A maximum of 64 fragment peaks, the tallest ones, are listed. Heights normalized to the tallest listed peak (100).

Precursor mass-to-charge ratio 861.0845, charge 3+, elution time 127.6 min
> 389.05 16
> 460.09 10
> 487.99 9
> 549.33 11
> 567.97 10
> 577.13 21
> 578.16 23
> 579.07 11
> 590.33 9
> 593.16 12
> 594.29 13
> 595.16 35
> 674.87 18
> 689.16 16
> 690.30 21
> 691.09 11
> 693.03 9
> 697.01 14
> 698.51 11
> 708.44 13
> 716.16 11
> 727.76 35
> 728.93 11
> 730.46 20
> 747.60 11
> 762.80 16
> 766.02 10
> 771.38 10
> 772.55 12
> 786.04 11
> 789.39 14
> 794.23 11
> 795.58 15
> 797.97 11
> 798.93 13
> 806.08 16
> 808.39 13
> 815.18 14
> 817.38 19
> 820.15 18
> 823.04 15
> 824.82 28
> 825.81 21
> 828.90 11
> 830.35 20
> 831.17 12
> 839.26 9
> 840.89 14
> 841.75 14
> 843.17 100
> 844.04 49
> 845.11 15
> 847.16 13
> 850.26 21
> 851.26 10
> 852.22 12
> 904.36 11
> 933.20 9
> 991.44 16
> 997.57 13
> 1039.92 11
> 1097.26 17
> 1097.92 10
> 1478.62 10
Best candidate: GVDESDIESFVVTVLSDVTEANQK
Reliability: 0.90
Modifications: none; Calculated monoisotopic mass: 2580.2443 Da; Matched intensity: 18%; Bond coverage: 8 of 23
Annotated peaks:
m/z 690.30: y_6
m/z 730.46: b_14-H2O^2
m/z 830.35: b_16-H2O^2
m/z 1097.26: b_21^2
m/z 991.44: y_9
m/z 389.05: y_3
m/z 789.39: y_7
m/z 904.36: y_8
m/z 716.16: b_7
m/z 460.09: y_4
m/z 771.38: y_7-H2O
m/z 487.99: b_5
m/z 839.26: b_16^2

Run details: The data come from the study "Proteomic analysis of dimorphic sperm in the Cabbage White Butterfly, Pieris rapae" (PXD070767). This one is from Pieris rapae rapae. The peptides come from proteins digested with trypsin. The spectra come from Orbitrap Fusion Lumos, and fragmentation was by CID. MS2 resolution: low (0.5 m/z tolerance).